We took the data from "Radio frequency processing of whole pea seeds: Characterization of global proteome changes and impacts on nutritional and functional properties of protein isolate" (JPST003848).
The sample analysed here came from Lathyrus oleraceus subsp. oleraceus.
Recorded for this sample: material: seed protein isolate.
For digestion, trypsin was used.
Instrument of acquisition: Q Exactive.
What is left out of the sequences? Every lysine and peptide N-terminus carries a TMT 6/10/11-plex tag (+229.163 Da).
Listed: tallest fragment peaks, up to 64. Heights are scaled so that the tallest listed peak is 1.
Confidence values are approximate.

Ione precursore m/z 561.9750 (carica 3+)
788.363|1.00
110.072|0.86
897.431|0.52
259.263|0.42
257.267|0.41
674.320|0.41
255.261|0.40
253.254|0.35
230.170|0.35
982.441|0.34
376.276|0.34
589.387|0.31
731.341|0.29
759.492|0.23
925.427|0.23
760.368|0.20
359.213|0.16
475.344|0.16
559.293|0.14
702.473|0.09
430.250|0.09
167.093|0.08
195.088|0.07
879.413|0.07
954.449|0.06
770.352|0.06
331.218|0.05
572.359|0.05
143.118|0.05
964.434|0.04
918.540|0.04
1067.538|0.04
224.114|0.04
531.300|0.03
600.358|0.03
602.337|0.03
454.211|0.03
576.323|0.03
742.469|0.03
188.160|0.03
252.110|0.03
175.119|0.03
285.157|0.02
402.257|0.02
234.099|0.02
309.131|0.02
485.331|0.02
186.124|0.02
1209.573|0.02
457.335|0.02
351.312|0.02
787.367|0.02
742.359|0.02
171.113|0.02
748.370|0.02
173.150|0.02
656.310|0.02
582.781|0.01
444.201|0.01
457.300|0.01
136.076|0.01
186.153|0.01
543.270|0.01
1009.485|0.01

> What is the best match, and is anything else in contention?
#1 EAEN(deam)GGHGINVK, probability 99%

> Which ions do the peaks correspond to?
788.363 is b6 | 110.072 is immonium H | 897.431 is a7 | 674.320 is b4 | 230.170 is whole tag | 982.441 is b8 | 376.276 is y1 | 589.387 is y3 | 731.341 is b5 | 759.492 is y5 | 925.427 is b7 | 760.368 is a6 | 359.213 is b1 | 475.344 is y2 | 559.293 is b3 | 702.473 is y4 | 430.250 is b2 | 167.093 is int(GH-CO) | 195.088 is int(GH) | 954.449 is a8 | 770.352 is b6-H2O | 331.218 is a1 | 572.359 is y3-NH3 | 143.118 is int(GI-CO) | 964.434 is b8-H2O | 531.300 is a3 | 454.211 is b7-H2O++ | 742.469 is y5-NH3 | 252.110 is int(GGH) | 285.157 is int(GIN) | 402.257 is a2 | 309.131 is int(GGHG) | 1209.573 is b10 | 457.335 is y2-H2O | 171.113 is int(GI) | 656.310 is b4-H2O

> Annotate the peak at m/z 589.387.
m/z 589.387, ion y3, the last 3 residues (NVK), charge 1+.

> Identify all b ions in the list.
b1, b2, b3, b4, b5, b6, b7, b8 and b10.